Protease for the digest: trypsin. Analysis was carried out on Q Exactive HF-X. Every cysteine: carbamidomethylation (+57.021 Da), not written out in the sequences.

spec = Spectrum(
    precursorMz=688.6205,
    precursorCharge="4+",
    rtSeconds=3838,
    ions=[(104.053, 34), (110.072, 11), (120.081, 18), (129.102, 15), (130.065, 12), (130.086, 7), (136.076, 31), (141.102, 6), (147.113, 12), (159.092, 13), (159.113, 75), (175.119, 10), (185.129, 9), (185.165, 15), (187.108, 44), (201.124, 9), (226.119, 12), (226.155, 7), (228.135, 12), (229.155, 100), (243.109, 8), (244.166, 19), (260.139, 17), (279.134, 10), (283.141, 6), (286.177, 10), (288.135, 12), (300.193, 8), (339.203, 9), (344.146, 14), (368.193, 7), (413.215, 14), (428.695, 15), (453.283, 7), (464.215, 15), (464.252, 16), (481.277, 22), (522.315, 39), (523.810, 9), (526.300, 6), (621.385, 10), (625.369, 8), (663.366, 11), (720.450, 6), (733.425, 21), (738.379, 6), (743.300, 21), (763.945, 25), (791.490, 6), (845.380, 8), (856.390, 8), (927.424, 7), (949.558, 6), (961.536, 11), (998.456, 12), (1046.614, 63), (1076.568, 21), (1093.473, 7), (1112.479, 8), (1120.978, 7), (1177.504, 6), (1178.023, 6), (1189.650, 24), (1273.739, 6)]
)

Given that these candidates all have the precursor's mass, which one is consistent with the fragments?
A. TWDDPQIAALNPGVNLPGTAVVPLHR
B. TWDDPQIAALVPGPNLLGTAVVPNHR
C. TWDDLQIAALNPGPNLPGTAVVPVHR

A. Matched b and y fragment ions: 15 for A, 6 for B and 2 for C.

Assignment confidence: firm
What each peak is: y10 1046.614, y4 522.315, y15++ 763.945, int. PQIAA 481.277, b6 743.300, a2 260.139, immonium W 159.092, b9 998.456, b2 288.135, immonium H 110.072, y5 621.385, y1 175.119, int. PQI 339.203, y10++ 523.810, b7 856.390, b8 927.424, int. NPGV 368.193, y12 1273.739, y7 791.490, y6 720.450, y9 949.558